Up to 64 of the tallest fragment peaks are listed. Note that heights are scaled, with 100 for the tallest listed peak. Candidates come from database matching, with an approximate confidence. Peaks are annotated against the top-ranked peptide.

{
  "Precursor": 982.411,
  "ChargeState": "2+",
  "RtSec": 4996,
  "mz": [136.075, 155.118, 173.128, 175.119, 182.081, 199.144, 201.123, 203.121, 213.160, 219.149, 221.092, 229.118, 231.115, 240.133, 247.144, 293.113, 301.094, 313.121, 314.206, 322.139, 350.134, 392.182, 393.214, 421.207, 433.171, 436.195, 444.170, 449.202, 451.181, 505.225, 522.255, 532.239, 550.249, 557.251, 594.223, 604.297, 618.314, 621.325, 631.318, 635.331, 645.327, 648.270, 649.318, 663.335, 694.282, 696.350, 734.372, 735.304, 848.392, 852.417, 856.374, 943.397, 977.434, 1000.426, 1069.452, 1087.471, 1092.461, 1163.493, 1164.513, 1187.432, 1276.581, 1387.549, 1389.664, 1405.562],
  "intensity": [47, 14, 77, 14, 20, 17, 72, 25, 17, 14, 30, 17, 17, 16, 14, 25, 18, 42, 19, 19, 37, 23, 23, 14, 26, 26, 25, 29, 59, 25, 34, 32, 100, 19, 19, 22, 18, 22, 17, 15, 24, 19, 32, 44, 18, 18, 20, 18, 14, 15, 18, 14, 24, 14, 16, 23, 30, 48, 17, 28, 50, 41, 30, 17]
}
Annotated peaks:
182.081,y1 +Y
313.121,y2 +M
201.123,b2 +TV
314.206,b3 +L
696.350,b6 +MNH
856.374,b7 +C[Carbamidomethyl]
943.397,b8 +S
1000.426,b9 +G
1087.471,b10 +S
1405.562,b13 +C[Carbamidomethyl]GT
1069.452,b10-H2O
1387.549,b13-H2O
694.282,b13-H2O 2+
173.128,a2
136.075,Y immonium
Likeliest peptide: TVLMNHC[Carbamidomethyl]SGSC[Carbamidomethyl]GTFVMY [99%]
Monoisotopic mass: 1962.8096 Da; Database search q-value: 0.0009; Cleavage: one end was not made by the enzyme; Stretches of unproven order: T1-V2, M4-H6, C11-T13, F14-V15

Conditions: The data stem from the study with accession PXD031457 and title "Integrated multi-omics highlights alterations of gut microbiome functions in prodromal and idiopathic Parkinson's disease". Conditions of this sample: organism: human gut metagenome; material: feces. Proteins were proteolysed with trypsin. Spectra were acquired on Q Exactive HF.